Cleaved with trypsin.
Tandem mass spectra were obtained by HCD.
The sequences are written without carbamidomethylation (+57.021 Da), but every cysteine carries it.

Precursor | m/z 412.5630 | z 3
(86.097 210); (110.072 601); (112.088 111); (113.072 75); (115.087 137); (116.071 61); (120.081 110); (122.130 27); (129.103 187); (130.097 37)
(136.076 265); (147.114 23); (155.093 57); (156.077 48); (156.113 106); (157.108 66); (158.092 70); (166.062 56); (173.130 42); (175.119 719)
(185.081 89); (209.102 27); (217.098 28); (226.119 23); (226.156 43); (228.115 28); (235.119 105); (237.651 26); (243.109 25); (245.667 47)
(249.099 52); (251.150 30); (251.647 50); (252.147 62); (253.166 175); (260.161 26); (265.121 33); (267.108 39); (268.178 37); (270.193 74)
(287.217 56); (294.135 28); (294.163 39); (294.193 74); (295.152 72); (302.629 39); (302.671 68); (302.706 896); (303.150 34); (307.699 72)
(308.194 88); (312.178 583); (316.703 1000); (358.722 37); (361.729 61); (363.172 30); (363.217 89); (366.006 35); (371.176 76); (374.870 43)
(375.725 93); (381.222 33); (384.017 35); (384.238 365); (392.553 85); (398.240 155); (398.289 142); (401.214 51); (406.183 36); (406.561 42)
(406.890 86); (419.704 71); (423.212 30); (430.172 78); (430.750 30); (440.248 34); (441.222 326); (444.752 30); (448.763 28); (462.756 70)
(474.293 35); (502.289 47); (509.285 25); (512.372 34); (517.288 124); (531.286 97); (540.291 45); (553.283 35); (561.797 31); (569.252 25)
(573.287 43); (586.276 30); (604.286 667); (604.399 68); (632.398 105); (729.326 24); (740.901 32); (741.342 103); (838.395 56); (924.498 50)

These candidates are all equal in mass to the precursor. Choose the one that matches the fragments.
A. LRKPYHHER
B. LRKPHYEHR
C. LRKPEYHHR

Result: B, LRKPHYEHR. Matching the b and y ions to the spectrum gives 11 for A, 17 for B and 12 for C.

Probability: 99%
Annotated peaks: imm L/I 86.097 | imm H 110.072 | imm R-NH3 112.088 | imm Y 136.076 | y1-H2O 157.108 | y1-NH3 158.092 | y1 175.119 | int(KP) 226.156 | int(PH) 235.119 | int(EH-H2O) 249.099 | b2-NH3 253.166 | int(EH) 267.108 | b2 270.193 | y4-NH3++ 294.135 | y2-NH3 295.152 | b5-H2O++ 307.699 | b5-NH3++ 308.194 | y2 312.178 | b5++ 316.703 | int(KPH) 363.217 | y5++ 371.176 | y8+++ 374.870 | b6++ 398.240 | b3 398.289 | prec-H2O+++ 406.561 | prec-NH3+++ 406.890 | y6++ 419.704 | y3-H2O 423.212 | int(HYE) 430.172 | y3 441.222 | b7++ 462.756 | b8++ 531.286 | y8-NH3++ 553.283 | y8++ 561.797 | y4-H2O 586.276 | y4 604.286 | b5 632.398 | y5 741.342 | y6 838.395 | b7 924.498